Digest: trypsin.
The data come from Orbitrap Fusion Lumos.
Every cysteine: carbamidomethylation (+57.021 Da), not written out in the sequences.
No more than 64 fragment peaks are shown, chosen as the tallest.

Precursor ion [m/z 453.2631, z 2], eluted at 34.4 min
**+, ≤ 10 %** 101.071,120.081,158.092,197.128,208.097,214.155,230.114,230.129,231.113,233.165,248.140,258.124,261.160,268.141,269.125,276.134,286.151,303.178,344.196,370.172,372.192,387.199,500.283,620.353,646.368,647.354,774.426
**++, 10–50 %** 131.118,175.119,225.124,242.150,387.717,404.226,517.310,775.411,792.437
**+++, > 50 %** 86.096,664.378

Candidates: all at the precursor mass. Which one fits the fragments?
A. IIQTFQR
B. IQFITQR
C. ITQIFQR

Best fit: B

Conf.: 0.99
Peaks accounted for: 86.10: imm(L/I), 101.07: imm(Q), 120.08: imm(F), 158.09: y1-NH3, 175.12: y1, 214.16: a2, 225.12: b2-NH3, 230.11: internal TQ, 233.17: internal FI-CO, 242.15: b2, 248.14: internal QF-CO, 261.16: internal FI, 276.13: internal QF, 286.15: y2-NH3, 303.18: y2, 372.19: b3-NH3, 387.20: y3-NH3, 387.72: y6-H2O^2, 404.23: y3, 500.28: y4-NH3, 517.31: y4, 646.37: y5-H2O, 647.35: y5-NH3, 664.38: y5, 774.43: y6-H2O, 775.41: y6-NH3, 792.44: y6